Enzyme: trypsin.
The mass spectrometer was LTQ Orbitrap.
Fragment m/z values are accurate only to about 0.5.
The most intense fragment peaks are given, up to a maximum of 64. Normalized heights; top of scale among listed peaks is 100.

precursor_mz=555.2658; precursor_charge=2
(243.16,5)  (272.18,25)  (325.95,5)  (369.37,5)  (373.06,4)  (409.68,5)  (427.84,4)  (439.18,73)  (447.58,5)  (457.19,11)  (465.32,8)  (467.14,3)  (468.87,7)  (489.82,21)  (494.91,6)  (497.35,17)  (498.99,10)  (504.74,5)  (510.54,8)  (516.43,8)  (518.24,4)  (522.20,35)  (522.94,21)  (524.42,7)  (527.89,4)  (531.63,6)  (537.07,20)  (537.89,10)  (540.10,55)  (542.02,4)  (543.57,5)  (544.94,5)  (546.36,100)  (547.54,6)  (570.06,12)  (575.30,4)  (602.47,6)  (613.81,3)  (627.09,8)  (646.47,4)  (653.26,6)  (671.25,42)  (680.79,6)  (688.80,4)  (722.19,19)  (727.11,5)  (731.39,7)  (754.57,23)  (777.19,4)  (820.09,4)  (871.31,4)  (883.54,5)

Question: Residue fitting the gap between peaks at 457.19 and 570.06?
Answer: A gap of 112.87 fits leucine or isoleucine (L/I), residue mass 113.08.

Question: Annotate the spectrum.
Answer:
546.36  p-H2O(2+)
439.18  y3
540.10  y4
671.25  b6
272.18  y2
754.57  y6
489.82  y8-H2O(2+)
570.06  b5
457.19  b4
498.99  y8(2+)

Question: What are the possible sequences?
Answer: (+42.01)-ALETLTS(+79.97)PR
Estimated confidence: high, 85%
Lower-ranked matches: (+42.01)-ALETLT(+79.97)SPR (very low, 10%)
The site of the modification is ambiguous.

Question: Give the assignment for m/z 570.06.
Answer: Ion: b5. m/z: 570.06. Corresponds to the first 5 residues (ALETL), charge 1+.

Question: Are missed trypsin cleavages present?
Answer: Zero missed sites.

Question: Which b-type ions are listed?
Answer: b4, b5 and b6.

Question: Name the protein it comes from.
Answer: Zinc finger protein ZAT6 (ZAT6, O22533), residues 2 to 10 (not unique: other genes encoding it, 2).